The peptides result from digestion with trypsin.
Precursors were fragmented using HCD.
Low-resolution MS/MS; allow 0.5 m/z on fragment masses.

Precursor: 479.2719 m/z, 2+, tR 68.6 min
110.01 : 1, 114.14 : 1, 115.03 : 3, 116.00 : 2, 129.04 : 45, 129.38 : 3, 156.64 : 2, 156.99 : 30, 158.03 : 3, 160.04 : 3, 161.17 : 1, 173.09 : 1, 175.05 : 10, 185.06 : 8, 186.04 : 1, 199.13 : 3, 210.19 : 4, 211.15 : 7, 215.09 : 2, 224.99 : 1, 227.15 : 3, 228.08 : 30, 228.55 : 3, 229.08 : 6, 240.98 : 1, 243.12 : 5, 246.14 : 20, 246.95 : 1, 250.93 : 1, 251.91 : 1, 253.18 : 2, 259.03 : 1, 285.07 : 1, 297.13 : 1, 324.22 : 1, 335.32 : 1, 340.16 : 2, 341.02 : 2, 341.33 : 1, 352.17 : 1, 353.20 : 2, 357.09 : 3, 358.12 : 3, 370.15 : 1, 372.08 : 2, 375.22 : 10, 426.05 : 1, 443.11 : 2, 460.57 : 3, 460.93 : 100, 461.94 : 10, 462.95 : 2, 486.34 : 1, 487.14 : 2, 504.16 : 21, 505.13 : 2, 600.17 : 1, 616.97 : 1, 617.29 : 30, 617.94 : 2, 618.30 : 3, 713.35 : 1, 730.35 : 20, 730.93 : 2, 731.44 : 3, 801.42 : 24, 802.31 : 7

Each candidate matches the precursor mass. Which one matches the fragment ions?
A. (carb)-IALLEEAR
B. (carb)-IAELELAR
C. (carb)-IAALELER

Best fit: A
Series b and y, matched ions: 10 for A, 7 for B and 5 for C.

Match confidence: high
Interpreted peaks: 129.04 -> a1, 156.99 -> b1, 175.05 -> y1, 210.19 -> b2-H2O, 228.08 -> b2, 246.14 -> y2, 341.02 -> b3, 357.09 -> y3-H2O, 375.22 -> y3, 487.14 -> y4-NH3, 504.16 -> y4, 505.13 -> y4 iso1, 617.29 -> y5, 730.35 -> y6, 801.42 -> y7, 802.31 -> y7 iso1